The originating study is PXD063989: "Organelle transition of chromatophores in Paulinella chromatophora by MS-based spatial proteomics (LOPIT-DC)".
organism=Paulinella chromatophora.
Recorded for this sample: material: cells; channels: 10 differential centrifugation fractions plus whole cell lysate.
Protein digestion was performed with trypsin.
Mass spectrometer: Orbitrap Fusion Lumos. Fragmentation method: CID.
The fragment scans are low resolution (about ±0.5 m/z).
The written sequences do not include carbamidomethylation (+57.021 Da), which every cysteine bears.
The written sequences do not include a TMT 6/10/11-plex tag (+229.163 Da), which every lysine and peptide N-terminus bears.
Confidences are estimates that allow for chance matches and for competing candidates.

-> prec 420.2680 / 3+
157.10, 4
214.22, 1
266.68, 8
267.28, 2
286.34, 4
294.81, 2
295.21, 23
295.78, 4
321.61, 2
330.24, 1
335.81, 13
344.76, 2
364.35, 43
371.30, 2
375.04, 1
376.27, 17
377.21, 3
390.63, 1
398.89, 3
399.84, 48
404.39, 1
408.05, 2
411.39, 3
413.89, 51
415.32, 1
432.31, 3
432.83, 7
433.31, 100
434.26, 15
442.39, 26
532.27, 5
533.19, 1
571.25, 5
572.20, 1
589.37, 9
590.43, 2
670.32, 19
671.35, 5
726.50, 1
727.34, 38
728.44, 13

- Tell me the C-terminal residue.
  K, that is, lysine.

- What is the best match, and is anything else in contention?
  - GQVGVGVGK, firm, 99%

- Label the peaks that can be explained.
  266.68 = y(3)++; 295.21 = y(4)++; 335.81 = b(5)++; 364.35 = b(6)++; 376.27 = y(1)+; 377.21 = y(1)+ isotope; 413.89 = b(7)++; 433.31 = y(2)+; 434.26 = y(2)+ isotope; 442.39 = b(8)++; 532.27 = y(3)+; 533.19 = y(3)+ isotope; 571.25 = b(4)+; 572.20 = b(4)+ isotope; 589.37 = y(4)+; 590.43 = y(4)+ isotope; 670.32 = b(5)+; 727.34 = b(6)+; 728.44 = b(6)+ isotope

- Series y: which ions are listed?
  y1, y2, y3 and y4.